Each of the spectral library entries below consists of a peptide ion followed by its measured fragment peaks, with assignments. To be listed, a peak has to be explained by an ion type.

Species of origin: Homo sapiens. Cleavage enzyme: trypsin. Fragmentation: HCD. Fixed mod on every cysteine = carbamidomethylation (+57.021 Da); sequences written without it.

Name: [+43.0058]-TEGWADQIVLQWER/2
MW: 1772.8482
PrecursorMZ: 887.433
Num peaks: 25
102.055 6 imm. E
159.092 40 imm. W
175.119 31 y1
187.072 16 int EG
216.113 5 int GW-CO
244.108 6 int GW
256.093 16 b2-H2O
274.104 6 b2
304.162 30 y2
331.125 63 b3
373.151 8 int EGW
489.210 16 a4
490.241 56 y3
517.205 30 b4
588.242 18 b5
618.300 53 y4
731.384 74 y5
830.453 70 y6
831.326 6 b7
943.536 35 y7
944.410 22 b8
1071.595 28 y8
1186.623 61 y9
1257.659 100 y10
1443.737 6 y11
Reliability: firm

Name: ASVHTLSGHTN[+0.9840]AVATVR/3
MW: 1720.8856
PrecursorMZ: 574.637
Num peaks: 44
110.072 74 imm. H
158.093 5 y1-NH3
159.076 6 b2
175.119 24 y1
195.088 8 int GH
237.135 12 int VH
239.114 20 int HT
240.135 8 b3-H2O
257.160 6 y2-NH3
274.187 6 y2
367.210 13 a4
375.235 8 y3
395.204 16 b4
445.728 9 b9²⁺
446.274 32 y4
476.256 13 y9-H2O²⁺
478.242 19 b5-H2O
487.246 8 b10-H2O²⁺
496.253 26 b5
504.770 5 y10-H2O²⁺
544.764 9 b11-H2O²⁺
545.341 33 y5
548.284 12 y11-H2O²⁺
553.766 7 b11²⁺
557.292 7 y11²⁺
568.637 5 p-H2O³⁺
568.972 7 p-H2O³⁺ 13C
591.327 6 b6-H2O
604.825 8 y12-H2O²⁺
613.832 5 y12²⁺
616.379 100 y6
655.348 17 y13-H2O²⁺
664.354 16 y13²⁺
713.403 9 y7-H2O
714.383 10 y7-NH3
723.882 10 y14-H2O²⁺
731.408 50 y7
732.879 6 y14²⁺
733.383 8 y14²⁺ 13C
735.377 12 b8-H2O
753.396 7 b8
814.446 6 y8-H2O
832.459 37 y8
1113.570 5 y11
Reliability: firm

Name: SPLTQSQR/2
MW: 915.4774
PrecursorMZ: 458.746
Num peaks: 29
101.072 2 imm. Q
157.097 37 a2
175.119 8 y1
183.150 10 int PL-CO
185.092 32 b2
187.144 3 int LT-CO
211.144 7 int PL
215.139 4 int LT
280.166 6 b3-H2O
298.176 12 b3
303.178 5 y2
312.191 2 int PLT
357.698 3 y6-H2O²⁺
366.704 2 y6²⁺
381.213 5 b4-H2O
390.210 15 y3
399.224 5 b4
406.225 13 y7-H2O²⁺
415.230 38 y7²⁺
449.742 6 p-H2O²⁺
500.258 2 y4-H2O
501.242 3 y4-NH3
518.269 30 y4
601.307 3 y5-H2O
602.288 3 y5-NH3
619.317 100 y5
714.391 4 y6-H2O
732.401 59 y6
829.453 4 y7
Reliability: firm